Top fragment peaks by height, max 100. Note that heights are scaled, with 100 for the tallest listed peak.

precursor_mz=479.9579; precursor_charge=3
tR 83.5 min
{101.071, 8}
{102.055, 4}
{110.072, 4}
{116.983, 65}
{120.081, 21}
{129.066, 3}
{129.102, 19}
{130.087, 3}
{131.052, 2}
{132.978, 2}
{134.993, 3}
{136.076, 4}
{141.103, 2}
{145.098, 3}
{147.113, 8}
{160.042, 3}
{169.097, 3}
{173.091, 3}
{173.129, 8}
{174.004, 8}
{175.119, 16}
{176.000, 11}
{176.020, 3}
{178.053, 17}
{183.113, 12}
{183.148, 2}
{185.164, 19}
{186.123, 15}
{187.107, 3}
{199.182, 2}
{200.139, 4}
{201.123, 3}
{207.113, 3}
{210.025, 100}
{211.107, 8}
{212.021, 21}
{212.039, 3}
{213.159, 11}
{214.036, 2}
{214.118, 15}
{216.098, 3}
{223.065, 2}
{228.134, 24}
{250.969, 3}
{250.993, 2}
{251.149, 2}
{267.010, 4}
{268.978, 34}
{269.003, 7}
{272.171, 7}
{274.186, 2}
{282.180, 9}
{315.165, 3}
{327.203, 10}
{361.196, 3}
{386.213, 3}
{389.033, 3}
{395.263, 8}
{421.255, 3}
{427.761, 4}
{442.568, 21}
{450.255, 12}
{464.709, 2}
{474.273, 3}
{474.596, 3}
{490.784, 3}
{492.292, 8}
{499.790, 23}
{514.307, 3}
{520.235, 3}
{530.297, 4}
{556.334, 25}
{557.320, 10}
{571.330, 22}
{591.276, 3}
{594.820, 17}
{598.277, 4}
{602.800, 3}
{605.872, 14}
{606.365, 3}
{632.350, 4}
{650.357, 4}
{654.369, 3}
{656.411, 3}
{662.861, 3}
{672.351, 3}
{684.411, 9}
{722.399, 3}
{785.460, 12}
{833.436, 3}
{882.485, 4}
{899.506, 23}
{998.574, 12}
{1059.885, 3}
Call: LNVLVNTLGKNPR
Confidence in the match: 99%
Formula: C63H112N20O18
Theoretical neutral mass: 1436.8463 Da
Protein match: 2-oxoglutarate dehydrogenase E1 component (sucA, Q9I3D3)
Residues: 270-282
Residues whose order the peaks leave open: L1-N2
Interpreted peaks: y10^2+ at 556.334; b2 at 228.134; y9^2+ at 499.790; y8 at 899.506; y5 at 571.330; y1 at 175.119; y11^2+ at 605.872; y8^2+ at 450.255; y7 at 785.460; y9 at 998.574; b3 at 327.203; y6 at 684.411; b2-NH3 at 211.107; y2 at 272.171; y8-NH3 at 882.485; a2 at 200.139; precursor-NH3^3+ at 474.273; y9-H2O^2+ at 490.784; y12-NH3^2+ at 654.369; y3 at 386.213; y4 at 514.307; internal VNT at 315.165

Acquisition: The sample was taken from Pseudomonas aeruginosa PAO1. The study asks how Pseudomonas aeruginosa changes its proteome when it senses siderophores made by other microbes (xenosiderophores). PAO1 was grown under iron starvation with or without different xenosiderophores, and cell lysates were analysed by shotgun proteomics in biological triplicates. Recorded for this sample: strain: PAO1; material: cell lysate; medium: iron-starvation medium. The protease here was trypsin. Acquisition instrument: Q Exactive.